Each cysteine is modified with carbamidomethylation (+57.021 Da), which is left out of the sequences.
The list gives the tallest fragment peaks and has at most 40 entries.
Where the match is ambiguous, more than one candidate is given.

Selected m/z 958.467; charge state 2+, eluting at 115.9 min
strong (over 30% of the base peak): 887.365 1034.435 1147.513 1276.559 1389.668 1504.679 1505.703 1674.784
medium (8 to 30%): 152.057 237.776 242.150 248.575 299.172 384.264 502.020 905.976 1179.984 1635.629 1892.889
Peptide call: LQGIDLELFSSYCQSR [confident]
Modified residues: only the fixed ones
Molecular formula: C83H130N22O28S
Theoretical neutral mass: 1914.9146 Da
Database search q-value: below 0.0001
Fragment ions: 242.150 is b2, 299.172 is b3, 887.365 is y7, 1034.435 is y8, 1147.513 is y9, 1276.559 is y10, 1389.668 is y11, 1504.679 is y12, 1674.784 is y14

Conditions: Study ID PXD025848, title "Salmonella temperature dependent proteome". Source organism: Salmonella enterica subsp. enterica serovar Typhimurium str. 14028S. Conditions of this sample: strain: 14028s (NCTC 12023); genotype: wild type; material: whole cell lysate; treatment: growth temperature 20 °C; medium: LB medium. The sample was digested using trypsin. Instrument for these spectra: Q Exactive.